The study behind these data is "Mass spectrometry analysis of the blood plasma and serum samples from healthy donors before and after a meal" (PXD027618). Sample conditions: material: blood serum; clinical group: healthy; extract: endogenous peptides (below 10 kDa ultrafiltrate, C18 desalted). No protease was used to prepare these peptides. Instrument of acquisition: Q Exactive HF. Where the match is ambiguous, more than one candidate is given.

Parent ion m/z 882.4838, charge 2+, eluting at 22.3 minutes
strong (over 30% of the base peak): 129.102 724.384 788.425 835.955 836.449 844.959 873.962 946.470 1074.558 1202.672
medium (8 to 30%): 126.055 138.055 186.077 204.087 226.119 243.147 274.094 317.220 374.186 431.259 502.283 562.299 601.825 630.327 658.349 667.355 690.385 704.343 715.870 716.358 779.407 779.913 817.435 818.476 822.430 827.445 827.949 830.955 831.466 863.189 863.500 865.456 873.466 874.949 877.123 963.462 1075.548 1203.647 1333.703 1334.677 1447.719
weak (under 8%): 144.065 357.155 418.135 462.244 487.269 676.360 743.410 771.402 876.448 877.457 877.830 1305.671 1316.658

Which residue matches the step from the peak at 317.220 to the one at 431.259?
The gap comes to 114.039. The residue that fits is asparagine (N), residue mass 114.043.

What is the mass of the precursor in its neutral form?
Result 1762.953 Da; calc: (m/z − 1.00728) × 2.

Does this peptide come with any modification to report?
No reportable modification.

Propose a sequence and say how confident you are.
AFSRQNIEKKMNKLG [99%]

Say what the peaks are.
b13^2 = 788.425; b14^2 = 844.959; b14-NH3^2 = 836.449; prec-NH3^2 = 873.962; b14-H2O^2 = 835.955; b8 = 946.470; b10 = 1202.672; b9 = 1074.558; b12^2 = 724.384; b13-NH3^2 = 779.913; b11^2 = 667.355; prec-H2O^2 = 873.466; y3 = 317.220; y7 = 818.476; b11 = 1333.703; y6 = 690.385; b7 = 817.435; b12-NH3^2 = 715.870; y5 = 562.299; y4 = 431.259; b12 = 1447.719; b11-H2O^2 = 658.349; KMN internal = 374.186; b10^2 = 601.825; b13-H2O^2 = 779.407; b6 = 704.343; b4 = 462.244; MNKL internal = 487.269; b11-NH3 = 1316.658

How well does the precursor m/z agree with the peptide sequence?
Using the theoretical m/z of 882.4829, one obtains an error of +1.0 ppm.

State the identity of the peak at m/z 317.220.
m/z 317.220, ion y3, the last 3 residues (KLG), charge 1+.

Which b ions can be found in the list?
b4, b6, b7, b8, b9, b10, b11, b12, b13 and b14.